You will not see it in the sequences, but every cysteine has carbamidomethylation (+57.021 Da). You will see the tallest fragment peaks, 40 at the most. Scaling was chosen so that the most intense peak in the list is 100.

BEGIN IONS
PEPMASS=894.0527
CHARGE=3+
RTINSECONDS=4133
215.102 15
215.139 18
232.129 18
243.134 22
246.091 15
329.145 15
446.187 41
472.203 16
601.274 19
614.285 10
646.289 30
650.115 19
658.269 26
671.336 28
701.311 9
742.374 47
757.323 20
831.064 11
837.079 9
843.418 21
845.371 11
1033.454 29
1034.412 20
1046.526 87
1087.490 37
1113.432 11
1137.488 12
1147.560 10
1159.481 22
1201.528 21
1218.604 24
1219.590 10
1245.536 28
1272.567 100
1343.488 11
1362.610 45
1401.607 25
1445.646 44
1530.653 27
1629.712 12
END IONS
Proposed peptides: {"LENDKAATEDNAEEVNSMQNMNNV": "99%"}
PTMs: none
Chemical formula: C105H170N32O46S2
Error: -1.0 ppm
Bonds covered: 12 of 23
Protein: Chondroitin sulfate proteoglycan 5b isoform X3 (cspg5b, A0A6P6RJL6)
Position in protein: 449-472
Neutral mass: 2679.136 Da
Order not fixed by the main ion series: L1-E2, N3-D4, K5-A6, E9-D10, N16-N22, N23-V24
Interpreted peaks: 215.102 is y2-NH3, 215.139 is a2, 232.129 is y2, 243.134 is b2, 246.091 is internal-NM, 329.145 is y3-NH3, 472.203 is b4, 601.274 is b11²⁺, 671.336 is b6, 701.311 is b13²⁺, 742.374 is b7, 757.323 is b14-NH3²⁺, 843.418 is b8, 1034.412 is y9-NH3, 1087.490 is b10, 1159.481 is b21-NH3²⁺, 1201.528 is b11, 1272.567 is b12, 1401.607 is b13, 1530.653 is b14, 1629.712 is b15

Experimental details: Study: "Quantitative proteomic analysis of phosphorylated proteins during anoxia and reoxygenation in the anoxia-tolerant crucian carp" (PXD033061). The sample material stems from Carassius carassius. Sample conditions: material: brain; extract: phosphopeptides (TiO2 enrichment). The digestion used trypsin. The mass spectrometer used for acquisition was Q Exactive.